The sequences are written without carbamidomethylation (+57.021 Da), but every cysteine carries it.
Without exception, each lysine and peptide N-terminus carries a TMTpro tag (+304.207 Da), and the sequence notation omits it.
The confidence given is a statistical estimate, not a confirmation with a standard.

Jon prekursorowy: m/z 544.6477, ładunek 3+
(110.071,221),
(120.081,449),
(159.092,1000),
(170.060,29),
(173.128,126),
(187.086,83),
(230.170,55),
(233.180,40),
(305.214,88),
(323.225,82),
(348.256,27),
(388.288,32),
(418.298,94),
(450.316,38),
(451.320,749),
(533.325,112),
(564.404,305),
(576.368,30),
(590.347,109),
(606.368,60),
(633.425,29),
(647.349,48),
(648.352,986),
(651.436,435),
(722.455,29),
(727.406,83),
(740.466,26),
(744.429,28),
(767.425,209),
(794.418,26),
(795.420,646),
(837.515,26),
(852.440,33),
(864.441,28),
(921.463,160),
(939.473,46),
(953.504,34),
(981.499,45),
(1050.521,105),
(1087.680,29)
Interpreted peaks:
y1	451.32
y2	564.40
y3	651.44
y4	837.52
b1	418.30
b2	533.33
b3	648.35
b4	795.42
b5	981.50
y3-H2O	633.43
b6-H2O	1050.52
a4	767.43
a5	953.50
imm(F)	120.08
imm(W)	159.09
whole tag	305.21
Top candidate: LDDFWSLK
Certainty: 0.99
Modifications: only the fixed ones
Formula: C65[13C]14H120N12[15N]4O20
Monoisotopic mass: 1630.9216 Da
Precursor error: -0.2 ppm
Intensity explained: 78%
Bonds covered: 7 of 7
Protein match: Muskelin (Mkln1, Q99PV3)
Observed mass: 1630.921 Da
Residues the ladder does not order: none

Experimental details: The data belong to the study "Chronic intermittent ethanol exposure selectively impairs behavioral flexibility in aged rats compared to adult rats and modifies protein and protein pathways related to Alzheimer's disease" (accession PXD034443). The sample originates from Rattus norvegicus. Proteins were proteolysed with trypsin. Spectrometer: Q Exactive HF.